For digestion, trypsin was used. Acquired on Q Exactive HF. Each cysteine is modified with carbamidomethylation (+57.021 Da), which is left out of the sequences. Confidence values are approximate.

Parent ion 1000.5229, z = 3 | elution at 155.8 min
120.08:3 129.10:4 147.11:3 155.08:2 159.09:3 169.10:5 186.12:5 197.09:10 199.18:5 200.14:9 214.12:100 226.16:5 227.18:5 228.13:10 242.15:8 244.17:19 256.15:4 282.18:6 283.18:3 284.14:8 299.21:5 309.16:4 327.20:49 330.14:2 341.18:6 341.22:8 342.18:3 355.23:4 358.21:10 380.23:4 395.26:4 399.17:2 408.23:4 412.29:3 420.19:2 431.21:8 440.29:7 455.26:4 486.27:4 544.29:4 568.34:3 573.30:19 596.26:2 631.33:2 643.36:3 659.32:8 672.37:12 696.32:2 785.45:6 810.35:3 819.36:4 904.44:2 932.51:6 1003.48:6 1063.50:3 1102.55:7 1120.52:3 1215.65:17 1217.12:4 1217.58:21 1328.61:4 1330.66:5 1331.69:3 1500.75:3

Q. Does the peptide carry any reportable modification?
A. Modifications to report: none.

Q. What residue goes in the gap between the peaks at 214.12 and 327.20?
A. A difference of 113.08 is observed; it matches leucine or isoleucine (L/I), residue mass 113.08.

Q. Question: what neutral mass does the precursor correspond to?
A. 2998.547 Da. Working: subtract the proton mass 1.00728 from the m/z, then multiply by 3.

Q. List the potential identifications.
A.
1. VNILQPGPGVGGHCIAVDPWFIVSQNPK (high, 99%)

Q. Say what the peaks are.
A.
immonium F: 120.08
y1-H2O: 129.10
y1: 147.11
internal-PG: 155.08
immonium W: 159.09
a2: 186.12
b2-NH3: 197.09
internal-IL-CO: 199.18
internal-NI-CO: 200.14
b2: 214.12
y2-H2O: 226.16
internal-IL: 227.18
internal-NI: 228.13
internal-LQ: 242.15
y2: 244.17
internal-PW-CO: 256.15
internal-PW: 284.14
a3: 299.21
internal-PGPG: 309.16
b3: 327.20
internal-SQN: 330.14
y3-NH3: 341.18
internal-NIL: 341.22
internal-ILQ: 355.23
y3: 358.21
internal-DPW: 399.17
internal-PGPGV: 408.23
a4: 412.29
internal-PWF: 431.21
b4: 440.29
y4: 486.27
internal-PWFI: 544.29
b5: 568.34
y5: 573.30
internal-PWFIV: 643.36
y6: 672.37
y7: 785.45
y8: 932.51
y10: 1215.65

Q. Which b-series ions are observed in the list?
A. b2, b3, b4 and b5.